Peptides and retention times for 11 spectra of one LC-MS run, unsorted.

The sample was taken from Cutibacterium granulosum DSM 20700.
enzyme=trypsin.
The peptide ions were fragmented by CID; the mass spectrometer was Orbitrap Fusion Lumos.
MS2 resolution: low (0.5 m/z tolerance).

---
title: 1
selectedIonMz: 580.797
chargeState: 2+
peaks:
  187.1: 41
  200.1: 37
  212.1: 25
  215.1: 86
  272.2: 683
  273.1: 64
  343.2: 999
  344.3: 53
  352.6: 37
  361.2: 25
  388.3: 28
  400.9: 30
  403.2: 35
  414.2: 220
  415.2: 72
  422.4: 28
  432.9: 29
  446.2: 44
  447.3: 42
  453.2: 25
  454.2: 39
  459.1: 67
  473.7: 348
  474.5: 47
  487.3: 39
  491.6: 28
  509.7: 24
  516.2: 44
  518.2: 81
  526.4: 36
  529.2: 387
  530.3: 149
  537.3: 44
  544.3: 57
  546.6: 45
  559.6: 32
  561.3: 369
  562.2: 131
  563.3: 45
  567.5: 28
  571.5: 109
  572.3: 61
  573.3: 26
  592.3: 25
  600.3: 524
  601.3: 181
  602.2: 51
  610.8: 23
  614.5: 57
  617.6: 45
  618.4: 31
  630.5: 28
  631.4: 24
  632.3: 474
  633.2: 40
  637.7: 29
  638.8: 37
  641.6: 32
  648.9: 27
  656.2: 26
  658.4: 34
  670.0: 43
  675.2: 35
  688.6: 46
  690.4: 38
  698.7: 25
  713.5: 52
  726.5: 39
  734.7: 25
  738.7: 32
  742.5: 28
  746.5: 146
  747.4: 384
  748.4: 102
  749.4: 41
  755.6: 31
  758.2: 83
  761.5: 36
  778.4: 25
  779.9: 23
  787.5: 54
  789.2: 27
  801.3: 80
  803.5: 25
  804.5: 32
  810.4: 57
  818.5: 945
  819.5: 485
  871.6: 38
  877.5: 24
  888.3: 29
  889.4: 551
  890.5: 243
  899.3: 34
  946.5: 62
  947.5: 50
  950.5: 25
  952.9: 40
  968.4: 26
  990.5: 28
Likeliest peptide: DVQAFAWAPR
Match probability: 0.99
Next best: n/a
Explained peaks:
| m/z | ion |
|---|---|
| 343.2 | y3 or b3 |
| 818.5 | y7 |
| 272.2 | y2 |
| 889.4 | b8 |
| 600.3 | y5 |
| 819.5 | y7 isotope |
| 632.3 | b6 |
| 529.2 | y4 |
| 747.4 | y6 |
| 561.3 | b5 |
| 473.7 | y8²⁺ |
| 890.5 | b8 isotope |
| 414.2 | b4 |
| 601.3 | y5 isotope |
| 530.3 | y4 isotope |
| 562.2 | b5 isotope |
| 748.4 | y6 isotope |
| 215.1 | b2 |
| 801.3 | b7-NH3 |
| 415.2 | b4 isotope |
| 946.5 | y8 |
| 544.3 | b5-NH3 |
| 187.1 | a2 |
| 633.2 | b6 isotope |
RT (min): 56.7

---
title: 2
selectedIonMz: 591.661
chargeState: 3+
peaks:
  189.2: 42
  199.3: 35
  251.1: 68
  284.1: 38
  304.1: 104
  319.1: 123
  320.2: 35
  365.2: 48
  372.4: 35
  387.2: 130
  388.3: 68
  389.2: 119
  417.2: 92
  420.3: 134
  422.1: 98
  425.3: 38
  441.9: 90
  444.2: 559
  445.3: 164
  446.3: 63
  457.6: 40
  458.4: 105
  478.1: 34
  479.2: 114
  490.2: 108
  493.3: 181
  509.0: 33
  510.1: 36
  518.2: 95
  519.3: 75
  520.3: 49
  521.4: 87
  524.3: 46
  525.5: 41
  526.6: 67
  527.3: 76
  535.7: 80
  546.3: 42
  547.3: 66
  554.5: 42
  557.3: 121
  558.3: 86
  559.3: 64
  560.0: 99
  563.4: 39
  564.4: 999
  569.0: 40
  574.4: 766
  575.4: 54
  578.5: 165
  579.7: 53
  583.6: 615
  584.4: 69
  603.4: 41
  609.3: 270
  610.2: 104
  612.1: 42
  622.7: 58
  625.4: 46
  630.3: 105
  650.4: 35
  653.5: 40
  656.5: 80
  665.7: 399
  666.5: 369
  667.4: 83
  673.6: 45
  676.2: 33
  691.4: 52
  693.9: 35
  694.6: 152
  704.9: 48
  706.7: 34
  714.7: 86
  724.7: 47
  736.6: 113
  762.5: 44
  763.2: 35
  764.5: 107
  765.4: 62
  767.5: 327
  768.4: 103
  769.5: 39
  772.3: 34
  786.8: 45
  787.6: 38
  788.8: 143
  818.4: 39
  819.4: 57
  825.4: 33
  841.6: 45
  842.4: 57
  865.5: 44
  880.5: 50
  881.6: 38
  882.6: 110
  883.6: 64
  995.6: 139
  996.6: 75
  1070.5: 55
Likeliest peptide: HGVPVIETVNAVIGPDR
Match probability: 0.98
Next best: n/a
Explained peaks:
| m/z | ion |
|---|---|
| 444.2 | y4 |
| 665.7 | b13²⁺ |
| 609.3 | b12²⁺ |
| 445.3 | y4 isotope |
| 387.2 | y3 |
| 557.3 | y5 |
| 490.2 | b5 |
| 417.2 | b8²⁺ |
| 521.4 | y10²⁺ |
| 841.6 | y8 |
| 603.4 | b6 |
RT (min): 55.0

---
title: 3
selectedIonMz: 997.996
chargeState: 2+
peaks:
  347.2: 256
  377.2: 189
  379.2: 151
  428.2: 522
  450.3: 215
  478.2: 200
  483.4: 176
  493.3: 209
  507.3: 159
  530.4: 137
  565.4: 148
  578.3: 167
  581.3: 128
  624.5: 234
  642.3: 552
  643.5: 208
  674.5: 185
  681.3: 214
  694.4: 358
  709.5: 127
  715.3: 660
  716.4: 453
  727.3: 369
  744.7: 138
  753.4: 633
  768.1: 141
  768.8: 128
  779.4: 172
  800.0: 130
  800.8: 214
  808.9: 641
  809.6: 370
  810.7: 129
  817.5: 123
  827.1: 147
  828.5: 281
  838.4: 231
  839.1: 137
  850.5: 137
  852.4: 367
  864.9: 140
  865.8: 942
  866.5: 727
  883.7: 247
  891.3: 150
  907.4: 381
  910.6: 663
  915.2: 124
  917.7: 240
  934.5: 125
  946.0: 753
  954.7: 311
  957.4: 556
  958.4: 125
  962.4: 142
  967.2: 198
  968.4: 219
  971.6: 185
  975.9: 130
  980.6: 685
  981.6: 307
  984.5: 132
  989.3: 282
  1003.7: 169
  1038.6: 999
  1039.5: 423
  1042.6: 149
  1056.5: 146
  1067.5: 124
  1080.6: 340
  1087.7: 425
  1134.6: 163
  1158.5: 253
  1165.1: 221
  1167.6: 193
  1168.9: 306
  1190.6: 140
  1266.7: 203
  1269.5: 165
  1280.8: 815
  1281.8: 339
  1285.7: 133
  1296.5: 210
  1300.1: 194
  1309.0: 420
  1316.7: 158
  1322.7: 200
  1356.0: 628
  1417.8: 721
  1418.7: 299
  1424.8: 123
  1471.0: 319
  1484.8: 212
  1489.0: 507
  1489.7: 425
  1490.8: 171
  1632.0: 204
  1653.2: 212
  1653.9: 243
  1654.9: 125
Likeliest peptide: TQLPMRPVDEIHAQLC(+57.02)S
Match probability: 0.99
Next best: n/a
Explained peaks:
| m/z | ion |
|---|---|
| 1038.6 | b9 |
| 1280.8 | b11 |
| 1417.8 | b12 |
| 715.3 | y6 |
| 957.4 | y8 |
| 1489.0 | b13 |
| 1039.5 | b9 isotope |
| 727.3 | b6 |
| 1281.8 | b11 isotope |
| 1418.7 | b12 isotope |
| 989.3 | precursor-H2O²⁺ |
| 828.5 | y7 |
| 883.7 | y15²⁺ |
| 1167.6 | b10 |
| 578.3 | y5 |
| 507.3 | y4 |
| 379.2 | y3 |
| 827.1 | y14²⁺ |
| 709.5 | b6-H2O or b12²⁺ |
| 958.4 | y8 isotope |
| 1424.8 | y12 |
RT (min): 49.5

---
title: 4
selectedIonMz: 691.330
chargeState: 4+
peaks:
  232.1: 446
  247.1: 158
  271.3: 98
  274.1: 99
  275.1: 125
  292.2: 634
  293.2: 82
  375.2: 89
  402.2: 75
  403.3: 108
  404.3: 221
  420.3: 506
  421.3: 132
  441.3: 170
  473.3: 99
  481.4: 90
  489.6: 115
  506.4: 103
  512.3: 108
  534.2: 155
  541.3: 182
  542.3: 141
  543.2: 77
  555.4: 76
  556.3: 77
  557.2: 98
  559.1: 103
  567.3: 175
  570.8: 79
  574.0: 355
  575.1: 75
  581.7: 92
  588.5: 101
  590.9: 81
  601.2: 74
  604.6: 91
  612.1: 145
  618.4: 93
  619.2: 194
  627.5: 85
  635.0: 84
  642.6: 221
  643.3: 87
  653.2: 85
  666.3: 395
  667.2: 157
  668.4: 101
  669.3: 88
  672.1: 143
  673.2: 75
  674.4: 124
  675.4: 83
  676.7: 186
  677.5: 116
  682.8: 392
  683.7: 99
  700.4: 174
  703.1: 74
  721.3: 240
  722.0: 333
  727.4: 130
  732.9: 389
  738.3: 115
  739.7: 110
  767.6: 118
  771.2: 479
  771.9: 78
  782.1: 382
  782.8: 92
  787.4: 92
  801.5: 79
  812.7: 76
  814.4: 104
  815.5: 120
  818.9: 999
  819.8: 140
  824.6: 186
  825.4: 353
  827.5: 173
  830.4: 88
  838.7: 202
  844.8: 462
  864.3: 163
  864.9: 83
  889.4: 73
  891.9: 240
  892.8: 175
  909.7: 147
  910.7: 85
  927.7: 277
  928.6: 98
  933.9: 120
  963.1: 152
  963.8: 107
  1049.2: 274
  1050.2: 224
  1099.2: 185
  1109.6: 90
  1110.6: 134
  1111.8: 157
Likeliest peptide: YKQFVTAAAELVASHGGSMSGEHGDGR
Match probability: 0.99
Next best: n/a
Explained peaks:
| m/z | ion |
|---|---|
| 292.2 | b2 |
| 420.3 | b3 |
| 771.2 | y16²⁺ |
| 844.8 | b25³⁺ |
| 232.1 | y2 |
| 666.3 | b5 or y21³⁺ |
| 732.9 | y23³⁺ |
| 782.1 | y24³⁺ |
| 574.0 | y12²⁺ |
| 927.7 | y19²⁺ |
| 1049.2 | y22²⁺ |
| 891.9 | y18²⁺ |
| 721.3 | y15²⁺ |
| 404.3 | y4 |
| 642.6 | y13²⁺ or y20³⁺ |
| 541.3 | y5 |
| 567.3 | b4 |
| 827.5 | y17²⁺ |
| 1111.8 | b22²⁺ |
| 963.1 | y20²⁺ |
| 909.7 | b18²⁺ or b8 |
| 612.1 | b11²⁺ |
| 421.3 | b3 isotope |
| 727.4 | y7 |
| 767.6 | b6 |
| 403.3 | b3-NH3 |
| 814.4 | y8 |
| 1109.6 | b10 |
| 555.4 | b10²⁺ |
| 402.2 | b3-H2O |
RT (min): 46.1

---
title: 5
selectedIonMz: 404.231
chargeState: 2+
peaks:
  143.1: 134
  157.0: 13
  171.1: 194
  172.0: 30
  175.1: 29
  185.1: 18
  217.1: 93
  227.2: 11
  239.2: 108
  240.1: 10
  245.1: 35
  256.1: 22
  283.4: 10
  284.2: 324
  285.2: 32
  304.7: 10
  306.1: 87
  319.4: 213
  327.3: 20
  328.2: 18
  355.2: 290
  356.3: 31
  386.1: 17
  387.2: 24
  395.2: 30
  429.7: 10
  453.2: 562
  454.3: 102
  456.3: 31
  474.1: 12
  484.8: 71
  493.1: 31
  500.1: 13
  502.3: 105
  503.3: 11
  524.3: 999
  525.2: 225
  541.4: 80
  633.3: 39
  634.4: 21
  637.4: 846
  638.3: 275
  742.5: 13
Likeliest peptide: GLIAFMR
Match probability: 0.99
Next best: n/a
Explained peaks:
| m/z | ion |
|---|---|
| 524.3 | y4 |
| 637.4 | y5 |
| 453.2 | y3 |
| 284.2 | b3 |
| 355.2 | b4 |
| 638.3 | y5 isotope |
| 525.2 | y4 isotope |
| 319.4 | y5²⁺ |
| 171.1 | b2 |
| 143.1 | a2 |
| 502.3 | b5 |
| 454.3 | y3 isotope |
| 306.1 | y2 |
| 633.3 | b6 |
| 356.3 | b4 isotope |
| 395.2 | precursor-H2O²⁺ |
| 175.1 | y1 |
| 256.1 | a3 |
| 634.4 | b6 isotope |
| 327.3 | a4 |
| 503.3 | b5 isotope |
RT (min): 50.6

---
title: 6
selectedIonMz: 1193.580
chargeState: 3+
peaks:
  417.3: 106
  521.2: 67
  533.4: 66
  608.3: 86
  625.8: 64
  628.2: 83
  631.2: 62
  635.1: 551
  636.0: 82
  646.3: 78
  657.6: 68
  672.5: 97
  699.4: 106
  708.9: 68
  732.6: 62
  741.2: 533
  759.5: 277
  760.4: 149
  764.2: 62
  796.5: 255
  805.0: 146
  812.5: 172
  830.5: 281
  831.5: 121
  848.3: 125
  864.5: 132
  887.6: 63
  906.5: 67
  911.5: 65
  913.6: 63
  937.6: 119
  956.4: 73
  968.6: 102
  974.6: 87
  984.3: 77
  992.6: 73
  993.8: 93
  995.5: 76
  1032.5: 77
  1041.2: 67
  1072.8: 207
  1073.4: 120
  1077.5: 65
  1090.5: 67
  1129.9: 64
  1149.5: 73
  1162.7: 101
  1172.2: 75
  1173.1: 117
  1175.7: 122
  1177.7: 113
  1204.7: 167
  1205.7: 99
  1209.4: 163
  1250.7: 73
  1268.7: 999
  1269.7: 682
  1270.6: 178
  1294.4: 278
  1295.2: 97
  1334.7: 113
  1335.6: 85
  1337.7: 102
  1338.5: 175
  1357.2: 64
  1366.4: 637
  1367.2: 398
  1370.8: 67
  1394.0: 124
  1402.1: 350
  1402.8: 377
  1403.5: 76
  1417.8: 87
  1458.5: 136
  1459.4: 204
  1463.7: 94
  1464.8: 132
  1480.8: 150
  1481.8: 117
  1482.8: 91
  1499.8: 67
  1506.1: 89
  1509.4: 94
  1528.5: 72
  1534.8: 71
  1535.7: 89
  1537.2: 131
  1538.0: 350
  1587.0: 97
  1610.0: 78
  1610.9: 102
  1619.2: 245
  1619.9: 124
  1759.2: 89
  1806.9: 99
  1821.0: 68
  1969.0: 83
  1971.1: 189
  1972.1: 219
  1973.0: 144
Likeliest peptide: GATIYGTLAGSGISADAHDIVQPDPSGYGQASAM(+15.99)RK
Match probability: 0.99
Next best: n/a
Explained peaks:
| m/z | ion |
|---|---|
| 1268.7 | y12 |
| 1269.7 | y12 isotope |
| 1366.4 | y27²⁺ |
| 635.1 | y12²⁺ |
| 741.2 | y14²⁺ |
| 1402.1 | y28²⁺ |
| 830.5 | b9-H2O |
| 1294.4 | y25²⁺ |
| 759.5 | b8-H2O |
| 1619.2 | y32²⁺ |
| 1972.1 | b21 isotope |
| 1072.8 | y20²⁺ |
| 1971.1 | b21 |
| 1204.7 | b25²⁺ |
| 1209.4 | y23²⁺ |
| 1480.8 | y14 |
| 760.4 | b8-H2O isotope |
| 805.0 | y15²⁺ |
| 1458.5 | y29²⁺ |
| 864.5 | y8 |
| 1537.2 | y31²⁺ |
| 831.5 | b9-H2O isotope |
| 1481.8 | y14 isotope |
| 968.6 | y18²⁺ |
| 1337.7 | y26²⁺ |
| 1162.7 | b13 |
| 1463.7 | y14-NH3 |
| 974.6 | b11-H2O |
| 1417.8 | b16-H2O |
| 608.3 | y5 |
| 1610.0 | y32-H2O²⁺ |
| 992.6 | b11 |
| 1250.7 | y12-H2O |
| 1528.5 | y31-H2O²⁺ |
| 1821.0 | y17 |
| 1499.8 | y30-H2O²⁺ |
| 1041.2 | b22-H2O²⁺ |
| 521.2 | y4 |
| 1357.2 | y27-H2O²⁺ |
| 887.6 | b10-H2O |
RT (min): 54.1

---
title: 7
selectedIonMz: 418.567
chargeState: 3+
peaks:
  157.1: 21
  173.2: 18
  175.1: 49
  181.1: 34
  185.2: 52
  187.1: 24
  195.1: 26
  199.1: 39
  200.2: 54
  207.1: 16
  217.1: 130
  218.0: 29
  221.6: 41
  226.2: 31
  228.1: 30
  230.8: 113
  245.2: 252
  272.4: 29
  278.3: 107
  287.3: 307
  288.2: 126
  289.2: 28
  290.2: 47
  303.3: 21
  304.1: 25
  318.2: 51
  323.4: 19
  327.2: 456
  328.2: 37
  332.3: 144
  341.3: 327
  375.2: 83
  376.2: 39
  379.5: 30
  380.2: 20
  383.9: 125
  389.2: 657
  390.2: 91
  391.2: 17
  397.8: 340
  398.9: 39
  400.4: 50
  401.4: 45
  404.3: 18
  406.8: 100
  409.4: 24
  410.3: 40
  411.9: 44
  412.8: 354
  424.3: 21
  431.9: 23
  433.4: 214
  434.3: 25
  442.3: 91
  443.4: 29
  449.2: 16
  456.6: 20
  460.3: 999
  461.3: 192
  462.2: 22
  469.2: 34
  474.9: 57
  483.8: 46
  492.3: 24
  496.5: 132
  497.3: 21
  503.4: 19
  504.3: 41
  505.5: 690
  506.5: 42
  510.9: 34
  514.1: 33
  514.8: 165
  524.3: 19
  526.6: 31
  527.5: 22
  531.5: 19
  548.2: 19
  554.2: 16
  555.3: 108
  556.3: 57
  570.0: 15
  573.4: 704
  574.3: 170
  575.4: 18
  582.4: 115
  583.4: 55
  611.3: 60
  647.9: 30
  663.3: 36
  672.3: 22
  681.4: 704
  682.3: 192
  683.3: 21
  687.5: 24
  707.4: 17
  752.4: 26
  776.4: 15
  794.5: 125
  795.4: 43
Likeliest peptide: DESHLVIATIR
Match probability: 0.99
Next best: n/a
Explained peaks:
| m/z | ion |
|---|---|
| 460.3 | y4 |
| 573.4 | y5 |
| 681.4 | b6 |
| 505.5 | y9²⁺ |
| 389.2 | y3 |
| 412.8 | precursor-H2O³⁺ |
| 397.8 | b7²⁺ |
| 341.3 | b6²⁺ |
| 287.3 | y5²⁺ |
| 245.2 | b2 |
| 433.4 | b8²⁺ |
| 461.3 | y4 isotope |
| 682.3 | b6 isotope |
| 574.3 | y5 isotope |
| 332.3 | b6-H2O²⁺ or b3 |
| 496.5 | y9-H2O²⁺ |
| 217.1 | a2 |
| 288.2 | y2 |
| 794.5 | b7 |
| 582.4 | b5 |
| 230.8 | y4²⁺ |
| 278.3 | y5-H2O²⁺ |
| 390.2 | y3 isotope |
| 442.3 | y4-H2O |
| 583.4 | b5 isotope |
| 483.8 | b9²⁺ |
| 795.4 | b7 isotope |
| 469.2 | b4 |
| 304.1 | a3 |
RT (min): 39.4

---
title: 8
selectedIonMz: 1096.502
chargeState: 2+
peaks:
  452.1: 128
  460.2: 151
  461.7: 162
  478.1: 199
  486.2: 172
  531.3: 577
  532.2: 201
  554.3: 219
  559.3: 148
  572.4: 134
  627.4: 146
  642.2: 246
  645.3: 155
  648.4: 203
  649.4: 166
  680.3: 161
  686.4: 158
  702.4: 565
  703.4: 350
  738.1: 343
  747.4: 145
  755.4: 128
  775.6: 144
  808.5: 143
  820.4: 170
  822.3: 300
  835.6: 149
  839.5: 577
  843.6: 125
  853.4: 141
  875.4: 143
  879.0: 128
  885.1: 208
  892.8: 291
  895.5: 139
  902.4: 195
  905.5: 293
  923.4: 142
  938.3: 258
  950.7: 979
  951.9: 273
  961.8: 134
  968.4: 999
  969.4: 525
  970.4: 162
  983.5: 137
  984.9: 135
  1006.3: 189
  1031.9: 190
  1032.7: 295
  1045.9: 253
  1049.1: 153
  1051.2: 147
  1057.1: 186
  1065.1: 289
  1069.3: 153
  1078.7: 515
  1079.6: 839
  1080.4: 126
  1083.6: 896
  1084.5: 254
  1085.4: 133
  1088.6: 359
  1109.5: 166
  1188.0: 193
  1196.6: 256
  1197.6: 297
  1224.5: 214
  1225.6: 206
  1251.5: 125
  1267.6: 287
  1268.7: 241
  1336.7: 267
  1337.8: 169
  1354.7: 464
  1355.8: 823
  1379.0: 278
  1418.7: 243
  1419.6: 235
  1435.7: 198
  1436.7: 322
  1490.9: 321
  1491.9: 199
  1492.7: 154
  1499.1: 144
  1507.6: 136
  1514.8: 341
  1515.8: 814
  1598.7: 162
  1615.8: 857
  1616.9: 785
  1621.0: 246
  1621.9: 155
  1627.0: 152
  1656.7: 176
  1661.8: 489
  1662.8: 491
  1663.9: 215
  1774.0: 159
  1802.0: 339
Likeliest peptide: YQVSVTC(+57.02)SAIDEHGNPTGEK
Match probability: 0.99
Next best: n/a
Explained peaks:
| m/z | ion |
|---|---|
| 968.4 | y9 |
| 1083.6 | y10 |
| 1615.8 | y15 |
| 1616.9 | y15 isotope |
| 531.3 | y5 |
| 839.5 | y8 |
| 702.4 | y7 |
| 969.4 | y9 isotope |
| 1662.8 | b15 isotope |
| 1661.8 | b15 |
| 1354.7 | y13 |
| 1514.8 | y14 |
| 1802.0 | y17 |
| 1267.6 | y12 |
| 1336.7 | b12-NH3 or y13-H2O |
| 1196.6 | y11 |
| 1084.5 | y10 isotope |
| 1268.7 | y12 isotope |
| 1224.5 | b11 |
| 1225.6 | b11 isotope |
| 532.2 | y5 isotope |
| 820.4 | b7-H2O |
| 1109.5 | b10 |
| 1598.7 | y15-NH3 |
| 645.3 | y6 |
| 559.3 | b5-H2O |
| 627.4 | y6-H2O |
| 808.5 | y15²⁺ |
RT (min): 33.2

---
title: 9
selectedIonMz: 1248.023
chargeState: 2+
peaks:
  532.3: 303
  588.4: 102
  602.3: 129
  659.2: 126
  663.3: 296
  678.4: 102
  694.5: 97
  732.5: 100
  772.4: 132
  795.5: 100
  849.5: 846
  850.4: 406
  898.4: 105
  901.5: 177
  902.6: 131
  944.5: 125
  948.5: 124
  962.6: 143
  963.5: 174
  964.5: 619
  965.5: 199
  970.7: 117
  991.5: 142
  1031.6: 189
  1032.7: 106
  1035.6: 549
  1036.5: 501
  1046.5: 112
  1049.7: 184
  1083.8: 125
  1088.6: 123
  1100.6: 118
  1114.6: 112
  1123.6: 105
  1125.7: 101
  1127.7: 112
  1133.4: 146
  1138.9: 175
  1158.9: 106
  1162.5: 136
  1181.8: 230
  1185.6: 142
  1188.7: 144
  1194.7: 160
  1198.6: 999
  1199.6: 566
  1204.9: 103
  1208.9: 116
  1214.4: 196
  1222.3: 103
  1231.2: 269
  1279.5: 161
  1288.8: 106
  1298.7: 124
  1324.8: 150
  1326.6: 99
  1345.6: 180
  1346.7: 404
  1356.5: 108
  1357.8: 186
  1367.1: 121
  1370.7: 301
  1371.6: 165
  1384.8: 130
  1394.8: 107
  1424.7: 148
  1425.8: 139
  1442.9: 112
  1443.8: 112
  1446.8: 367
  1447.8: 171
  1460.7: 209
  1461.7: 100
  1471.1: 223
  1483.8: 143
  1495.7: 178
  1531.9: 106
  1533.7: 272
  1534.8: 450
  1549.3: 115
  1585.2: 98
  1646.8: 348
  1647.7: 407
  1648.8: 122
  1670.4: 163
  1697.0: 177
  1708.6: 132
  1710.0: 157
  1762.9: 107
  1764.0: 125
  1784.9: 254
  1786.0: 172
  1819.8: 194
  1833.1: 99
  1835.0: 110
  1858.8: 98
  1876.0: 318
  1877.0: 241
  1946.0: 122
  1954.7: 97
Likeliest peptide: GDFGGWGGDLSTFYADWMNNER
Match probability: 0.99
Next best: n/a
Explained peaks:
| m/z | ion |
|---|---|
| 1198.6 | y9 |
| 849.5 | y6 |
| 964.5 | y7 |
| 1199.6 | y9 isotope |
| 1035.6 | y8 |
| 1647.7 | y13 isotope |
| 850.4 | y6 isotope |
| 1446.8 | y11 |
| 1646.8 | y13 |
| 1876.0 | y16 |
| 532.3 | y4 |
| 663.3 | y5 |
| 1533.7 | y12 |
| 1877.0 | y16 isotope |
| 1460.7 | b14 |
| 965.5 | y7 isotope |
| 1031.6 | y17²⁺ or b11-H2O |
| 1049.7 | b11 |
| 1345.6 | y10 |
| 1447.8 | y11 isotope |
| 962.6 | b10 |
| 602.3 | b6-H2O |
| 944.5 | b10-H2O |
| 1088.6 | y19²⁺ |
| 1531.9 | b15 |
| 1461.7 | b14 isotope |
RT (min): 78.9

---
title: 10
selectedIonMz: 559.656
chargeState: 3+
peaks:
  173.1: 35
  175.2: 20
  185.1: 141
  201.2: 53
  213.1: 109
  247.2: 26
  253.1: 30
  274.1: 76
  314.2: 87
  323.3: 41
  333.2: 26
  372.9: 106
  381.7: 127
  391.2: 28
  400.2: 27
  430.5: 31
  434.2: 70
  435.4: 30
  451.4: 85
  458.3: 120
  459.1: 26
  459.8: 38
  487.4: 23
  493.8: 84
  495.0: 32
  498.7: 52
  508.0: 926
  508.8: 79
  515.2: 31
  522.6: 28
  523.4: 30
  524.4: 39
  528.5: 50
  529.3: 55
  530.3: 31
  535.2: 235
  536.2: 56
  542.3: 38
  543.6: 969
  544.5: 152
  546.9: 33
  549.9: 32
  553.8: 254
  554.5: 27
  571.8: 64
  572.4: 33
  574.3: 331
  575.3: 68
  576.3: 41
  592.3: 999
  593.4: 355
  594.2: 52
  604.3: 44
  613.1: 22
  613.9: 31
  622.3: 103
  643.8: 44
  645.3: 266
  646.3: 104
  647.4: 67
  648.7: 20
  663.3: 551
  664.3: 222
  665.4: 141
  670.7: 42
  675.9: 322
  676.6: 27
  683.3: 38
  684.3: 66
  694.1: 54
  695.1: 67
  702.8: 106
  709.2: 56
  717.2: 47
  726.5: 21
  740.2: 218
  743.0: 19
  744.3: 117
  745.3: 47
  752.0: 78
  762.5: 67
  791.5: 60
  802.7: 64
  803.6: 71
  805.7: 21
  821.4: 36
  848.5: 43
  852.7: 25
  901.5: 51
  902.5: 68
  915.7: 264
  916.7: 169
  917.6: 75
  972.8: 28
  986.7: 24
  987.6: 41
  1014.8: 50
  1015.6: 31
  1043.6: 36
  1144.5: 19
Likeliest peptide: ILHIPDLLVAGTC(+57.02)VR
Match probability: 0.99
Next best: n/a
Explained peaks:
| m/z | ion |
|---|---|
| 592.3 | y5 |
| 543.6 | b10²⁺ |
| 508.0 | b9²⁺ |
| 663.3 | y6 |
| 593.4 | y5 isotope |
| 574.3 | b5 |
| 645.3 | y6-H2O |
| 915.7 | b8 |
| 553.8 | precursor-H2O³⁺ |
| 535.2 | y4 |
| 664.3 | y6 isotope |
| 916.7 | b8 isotope |
| 381.7 | y7²⁺ |
| 458.3 | b8²⁺ |
| 744.3 | y7-H2O |
| 702.8 | b13²⁺ |
| 372.9 | y7-H2O²⁺ |
| 646.3 | y6-H2O isotope |
| 622.3 | b12²⁺ |
| 274.1 | y2 |
| 434.2 | y3 |
| 762.5 | y7 |
| 536.2 | y4 isotope |
| 745.3 | y7-H2O isotope |
| 175.2 | y1 |
RT (min): 62.0

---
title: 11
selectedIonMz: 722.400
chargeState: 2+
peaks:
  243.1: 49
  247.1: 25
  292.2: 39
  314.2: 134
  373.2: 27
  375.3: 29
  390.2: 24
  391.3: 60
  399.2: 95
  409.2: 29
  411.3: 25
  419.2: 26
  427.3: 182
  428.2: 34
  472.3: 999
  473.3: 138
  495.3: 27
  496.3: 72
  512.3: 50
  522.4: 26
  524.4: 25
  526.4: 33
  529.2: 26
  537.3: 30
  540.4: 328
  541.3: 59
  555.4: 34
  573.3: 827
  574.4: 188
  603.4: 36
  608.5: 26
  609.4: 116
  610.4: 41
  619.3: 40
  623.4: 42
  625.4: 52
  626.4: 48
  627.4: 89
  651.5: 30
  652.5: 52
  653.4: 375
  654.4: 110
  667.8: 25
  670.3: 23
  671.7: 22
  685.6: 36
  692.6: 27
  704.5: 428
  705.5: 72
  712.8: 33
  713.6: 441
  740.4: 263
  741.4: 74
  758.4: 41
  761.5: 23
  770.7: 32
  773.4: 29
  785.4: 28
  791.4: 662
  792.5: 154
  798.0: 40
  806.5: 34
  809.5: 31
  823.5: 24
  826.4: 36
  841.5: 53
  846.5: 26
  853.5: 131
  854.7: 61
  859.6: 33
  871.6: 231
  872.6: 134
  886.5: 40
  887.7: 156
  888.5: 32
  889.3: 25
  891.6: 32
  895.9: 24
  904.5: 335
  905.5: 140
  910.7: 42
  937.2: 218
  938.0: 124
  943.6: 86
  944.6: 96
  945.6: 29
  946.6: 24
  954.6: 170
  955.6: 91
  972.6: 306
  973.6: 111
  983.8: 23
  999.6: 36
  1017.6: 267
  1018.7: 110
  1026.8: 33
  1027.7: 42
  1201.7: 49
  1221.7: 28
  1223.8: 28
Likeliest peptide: IEAIILSMTPAER
Match probability: 0.99
Next best: n/a
Explained peaks:
| m/z | ion |
|---|---|
| 472.3 | y4 |
| 573.3 | y5 |
| 791.4 | y7 |
| 713.6 | precursor-H2O²⁺ |
| 704.5 | y6 |
| 653.4 | b6 |
| 904.5 | y8 |
| 540.4 | b5 |
| 972.6 | b9 |
| 1017.6 | y9 |
| 740.4 | b7 |
| 871.6 | b8 |
| 574.4 | y5 isotope |
| 427.3 | b4 |
| 954.6 | b9-H2O |
| 792.5 | y7 isotope |
| 905.5 | y8 isotope |
| 473.3 | y4 isotope |
| 314.2 | b3 |
| 872.6 | b8 isotope |
| 853.5 | b8-H2O |
| 973.6 | b9 isotope |
| 654.4 | b6 isotope |
| 1018.7 | y9 isotope |
| 944.6 | a9 |
| 399.2 | a4 |
| 955.6 | b9-H2O isotope |
| 741.4 | b7 isotope |
| 705.5 | y6 isotope |
| 854.7 | b8-H2O isotope |
| 541.3 | b5 isotope |
| 243.1 | b2 |
| 1201.7 | y11 |
| 886.5 | y8-H2O |
| 999.6 | y9-H2O |
| 555.4 | y5-H2O |
| 428.2 | b4 isotope |
| 773.4 | y7-H2O |
| 409.2 | b4-H2O |
| 375.3 | y3 |
| 522.4 | b5-H2O |
RT (min): 60.1